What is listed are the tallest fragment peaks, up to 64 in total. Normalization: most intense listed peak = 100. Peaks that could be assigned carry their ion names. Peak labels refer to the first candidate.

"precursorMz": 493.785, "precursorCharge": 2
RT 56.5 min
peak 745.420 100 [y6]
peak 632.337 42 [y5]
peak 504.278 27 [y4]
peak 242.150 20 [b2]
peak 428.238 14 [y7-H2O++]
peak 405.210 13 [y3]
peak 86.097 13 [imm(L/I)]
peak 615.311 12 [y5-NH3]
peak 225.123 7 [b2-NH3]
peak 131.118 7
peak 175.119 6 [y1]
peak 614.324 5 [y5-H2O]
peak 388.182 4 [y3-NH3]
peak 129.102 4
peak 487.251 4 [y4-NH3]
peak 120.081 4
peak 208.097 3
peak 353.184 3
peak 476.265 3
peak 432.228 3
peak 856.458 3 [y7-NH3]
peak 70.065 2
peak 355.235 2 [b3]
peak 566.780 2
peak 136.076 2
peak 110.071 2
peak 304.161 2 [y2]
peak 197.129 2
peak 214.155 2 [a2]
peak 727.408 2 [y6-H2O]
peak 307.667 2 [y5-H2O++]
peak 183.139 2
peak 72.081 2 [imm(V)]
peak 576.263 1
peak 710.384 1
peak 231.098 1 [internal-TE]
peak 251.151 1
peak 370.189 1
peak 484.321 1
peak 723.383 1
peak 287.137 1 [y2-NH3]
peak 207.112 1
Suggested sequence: LQLQVTER
Chance of being right: 0.99
Other possibilities: none in contention
Calculated monoisotopic mass: 985.5556 Da; Matched intensity: 86%; Species: Mus musculus; Peptide ends: one end was not made by the enzyme

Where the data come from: This one is from Mus musculus. Conditions of this sample: strain: CBB6F1; material: mandible (dentary); genotype: wild type; treatment: post-mortem at 21 °C; time: 24 h post-mortem. The proteins had been digested by trypsin. Mass spectrometer used: Q Exactive.